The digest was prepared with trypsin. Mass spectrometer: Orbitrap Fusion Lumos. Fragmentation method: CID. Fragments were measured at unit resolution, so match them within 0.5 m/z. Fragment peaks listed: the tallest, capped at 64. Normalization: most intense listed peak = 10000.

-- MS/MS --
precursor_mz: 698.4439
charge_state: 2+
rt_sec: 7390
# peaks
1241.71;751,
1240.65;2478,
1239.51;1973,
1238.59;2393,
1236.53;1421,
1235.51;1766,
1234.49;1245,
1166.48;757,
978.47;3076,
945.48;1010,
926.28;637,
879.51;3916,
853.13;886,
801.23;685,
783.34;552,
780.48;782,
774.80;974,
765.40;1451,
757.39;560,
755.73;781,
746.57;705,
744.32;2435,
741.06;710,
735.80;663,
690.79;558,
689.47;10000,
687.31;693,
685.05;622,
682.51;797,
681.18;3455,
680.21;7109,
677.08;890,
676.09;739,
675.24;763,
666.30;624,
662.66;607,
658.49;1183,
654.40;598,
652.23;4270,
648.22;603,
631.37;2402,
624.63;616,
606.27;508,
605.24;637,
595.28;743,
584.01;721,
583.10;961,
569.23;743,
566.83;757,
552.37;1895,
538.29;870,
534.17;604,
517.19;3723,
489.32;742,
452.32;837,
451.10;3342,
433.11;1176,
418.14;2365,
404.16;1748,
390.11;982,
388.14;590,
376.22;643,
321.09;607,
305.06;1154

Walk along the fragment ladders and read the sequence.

At charge 2+, a precursor m/z of 698.4439 gives a neutral mass of 1394.873 Da.

From the C-terminus, the y series, with water plus one proton (19.018) as its origin:
y1 451.10: +432.08 = K(+304.21)
y2 538.29: +87.19 = S
y3 595.28: +56.99 = G
y4 652.23: +56.95 = G
y5 765.40: +113.17 = L/I
y6 879.51: +114.11 = N
y7 978.47: +98.96 = V
The whole peptide (MH+) lies 417.41 above the last y ion, matching L/I with the terminal +304.21

b ions in order from the N-terminus, measured from a proton (1.007):
b1 418.14: +417.13 = L/I with the terminal +304.21
b2 517.19: +99.05 = V
b3 631.37: +114.18 = N
b4 744.32: +112.95 = L/I
b(n) 945.48: +201.16 = a gap that may be N + S (this step gives no order)
Delta (MH+ - H2O - last b): 432.39 = K(+304.21)

Sequence matched: [TMTpro]-LVNLGGSK[TMTpro] (theoretical mass 1394.874 Da). The mass differences alone cannot distinguish L from I.

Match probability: 0.99
Annotated peaks: 451.10: y1 | 538.29: y2 | 595.28: y3 | 652.23: y4 | 765.40: y5 | 879.51: y6 | 978.47: y7 | 418.14: b1 | 517.19: b2 | 631.37: b3 | 744.32: b4 | 945.48: b7 | 433.11: y1-18 | 783.34: b5-18 | 390.11: a1 | 489.32: a2 | 689.47: prec-18^2